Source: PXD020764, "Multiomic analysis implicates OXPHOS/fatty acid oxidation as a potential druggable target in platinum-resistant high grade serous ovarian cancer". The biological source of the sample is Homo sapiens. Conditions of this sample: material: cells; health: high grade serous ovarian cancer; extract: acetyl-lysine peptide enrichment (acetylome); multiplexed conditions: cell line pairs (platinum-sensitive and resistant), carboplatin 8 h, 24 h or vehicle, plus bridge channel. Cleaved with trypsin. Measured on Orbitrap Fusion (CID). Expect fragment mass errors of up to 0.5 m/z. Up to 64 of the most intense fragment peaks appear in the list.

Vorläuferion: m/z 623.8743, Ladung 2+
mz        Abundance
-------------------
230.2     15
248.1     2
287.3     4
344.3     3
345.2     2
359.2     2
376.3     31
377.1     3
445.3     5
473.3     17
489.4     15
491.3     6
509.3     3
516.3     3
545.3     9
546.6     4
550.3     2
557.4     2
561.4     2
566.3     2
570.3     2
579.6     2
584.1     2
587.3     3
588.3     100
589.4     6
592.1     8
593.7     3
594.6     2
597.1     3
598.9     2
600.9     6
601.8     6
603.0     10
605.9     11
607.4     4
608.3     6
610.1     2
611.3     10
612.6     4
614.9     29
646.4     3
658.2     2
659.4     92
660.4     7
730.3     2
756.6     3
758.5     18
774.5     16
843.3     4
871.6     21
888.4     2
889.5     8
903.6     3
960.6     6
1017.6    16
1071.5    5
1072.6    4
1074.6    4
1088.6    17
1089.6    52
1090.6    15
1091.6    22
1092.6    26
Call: [TMT6plex]-GGEDK[Acetyl]LK[TMT6plex], probability 99%
Share of listed intensity explained: 54% | Bonds covered: 6 of 6 | Protein match: 14-3-3 protein epsilon (YWHAE, P62258) | Position in protein: 74-80 | Organism: Homo sapiens | Order not shown by the fragments: none
What each peak is: {"287.3": "b1", "344.3": "b2", "376.3": "y1", "377.1": "y1 13C", "445.3": "a3", "473.3": "b3", "489.4": "y2", "570.3": "b4-H2O", "588.3": "b4", "589.4": "b4 13C", "614.9": "p-H2O++", "659.4": "y3", "660.4": "y3 13C", "756.6": "y4-H2O", "758.5": "b5", "774.5": "y4", "871.6": "b6", "903.6": "y5", "960.6": "y6"}